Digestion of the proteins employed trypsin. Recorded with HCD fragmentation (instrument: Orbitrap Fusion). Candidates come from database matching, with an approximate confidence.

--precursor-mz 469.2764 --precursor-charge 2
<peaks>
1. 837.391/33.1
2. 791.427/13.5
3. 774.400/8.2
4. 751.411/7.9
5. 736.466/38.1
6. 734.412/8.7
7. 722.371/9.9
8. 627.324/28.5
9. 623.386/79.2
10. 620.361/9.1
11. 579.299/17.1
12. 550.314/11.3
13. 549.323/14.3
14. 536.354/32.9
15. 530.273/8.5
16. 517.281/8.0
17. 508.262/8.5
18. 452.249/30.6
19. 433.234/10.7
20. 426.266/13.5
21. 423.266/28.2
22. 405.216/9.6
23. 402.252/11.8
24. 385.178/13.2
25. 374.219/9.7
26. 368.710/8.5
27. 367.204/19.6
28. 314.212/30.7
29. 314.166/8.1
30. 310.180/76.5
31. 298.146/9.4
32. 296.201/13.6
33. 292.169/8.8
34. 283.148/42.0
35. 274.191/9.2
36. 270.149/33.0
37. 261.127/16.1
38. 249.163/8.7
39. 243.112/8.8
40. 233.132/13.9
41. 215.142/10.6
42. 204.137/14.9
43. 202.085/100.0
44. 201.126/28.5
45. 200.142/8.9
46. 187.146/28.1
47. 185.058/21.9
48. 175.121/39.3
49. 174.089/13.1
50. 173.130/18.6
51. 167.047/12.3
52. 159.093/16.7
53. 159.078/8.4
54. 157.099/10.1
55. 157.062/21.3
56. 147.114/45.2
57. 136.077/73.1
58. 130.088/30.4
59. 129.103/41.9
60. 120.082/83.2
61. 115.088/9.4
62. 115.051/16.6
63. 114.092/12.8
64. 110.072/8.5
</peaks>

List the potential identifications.
#1 SNISLLYK - almost certain, 99%

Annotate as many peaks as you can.
147.114  y1
310.180  y2
423.266  y3
536.354  y4
623.386  y5
736.466  y6
202.085  b2
791.427  b7
129.103  y1-H2O
130.088  y1-NH3
292.169  y2-H2O
185.058  b2-NH3
298.146  b3-NH3
385.178  b4-NH3
774.400  b7-NH3
174.089  a2
296.201  int ISL-H2O
314.212  int ISL
136.077  imm. Y

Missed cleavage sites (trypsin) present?
There are none.

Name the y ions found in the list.
y1, y2, y3, y4, y5 and y6.